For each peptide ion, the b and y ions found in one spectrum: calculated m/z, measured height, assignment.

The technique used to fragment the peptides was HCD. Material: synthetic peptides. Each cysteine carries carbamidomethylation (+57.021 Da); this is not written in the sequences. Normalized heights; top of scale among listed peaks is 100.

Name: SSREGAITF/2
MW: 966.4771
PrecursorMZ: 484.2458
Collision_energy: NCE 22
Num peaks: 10
166.086 53 y1
267.134 77 y2
331.172 2 b3
351.182 3 b7^2+
380.218 2 y3
401.706 39 b8^2+
588.274 12 b6
701.358 100 b7
793.420 1 y7
802.405 57 b8

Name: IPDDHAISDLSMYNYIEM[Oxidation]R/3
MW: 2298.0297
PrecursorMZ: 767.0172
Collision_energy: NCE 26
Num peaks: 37
175.119 7 y1
211.144 1 b2
322.154 17 y2
325.151 2 b6^2+
364.176 3 y5^2+
421.197 8 y6^2+
451.197 52 y3
482.722 36 b9^2+
502.729 18 y7^2+
539.264 13 b10^2+
564.281 69 y4
568.249 12 y8^2+
578.257 2 b5
582.780 33 b11^2+
611.765 2 y9^2+
648.300 17 b12^2+
649.294 20 b6
668.307 2 y10^2+
727.344 63 y5
729.832 11 b13^2+
762.378 22 b7
786.854 21 b14^2+
841.387 100 y6
849.410 2 b8
868.385 23 b15^2+
924.927 2 b16^2+
964.437 36 b9
987.440 15 y16^2+
989.449 5 b17^2+
1004.451 79 y7
1077.521 22 b10
1093.480 5 y18^2+
1135.491 21 y8
1164.553 38 b11
1222.523 17 y9
1295.594 23 b12
1458.657 2 b13

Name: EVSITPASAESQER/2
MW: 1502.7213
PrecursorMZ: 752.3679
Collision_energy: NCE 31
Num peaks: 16
175.119 4 y1
229.118 8 b2
316.150 11 b3
429.234 3 b4
487.731 13 y9^2+
519.252 6 y4
530.282 5 b5
538.254 6 y10^2+
648.295 3 y5
719.332 5 y6
806.364 9 y7
877.401 6 y8
974.454 100 y9
1075.501 32 y10
1188.585 4 y11
1275.618 9 y12

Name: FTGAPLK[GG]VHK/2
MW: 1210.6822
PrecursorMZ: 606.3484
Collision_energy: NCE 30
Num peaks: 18
147.113 8 y1
249.123 19 b2
284.172 8 y2
306.145 21 b3
377.182 12 b4
383.240 6 y3
418.261 48 y6^2+
453.780 8 y7^2+
482.290 17 y8^2+
532.814 17 y9^2+
625.378 7 y4
738.462 6 y5
835.515 100 y6
906.552 4 y7
928.525 1 b8
963.573 50 y8
1064.621 7 y9
1065.584 4 b9

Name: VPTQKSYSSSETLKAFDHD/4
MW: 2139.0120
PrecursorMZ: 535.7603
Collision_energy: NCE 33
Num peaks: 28
134.045 49 y1
197.128 20 b2
271.104 42 y2
366.669 14 y6^2+
386.131 11 y3
423.211 6 y7^2+
473.735 17 y8^2+
533.199 14 y4
536.614 6 b15^3+
538.256 5 y9^2+
554.330 5 b5
572.269 9 y15^3+
581.772 15 y10^2+
597.786 20 b11^2+
604.236 54 y5
614.955 6 y16^3+
625.288 28 y11^2+
641.362 5 b6
648.638 58 y17^3+
668.804 48 y12^2+
680.988 100 y18^3+
732.331 31 y6
750.336 18 y13^2+
793.852 40 y14^2+
845.415 12 y7
857.900 34 y15^2+
946.463 12 y8
972.453 8 y17^2+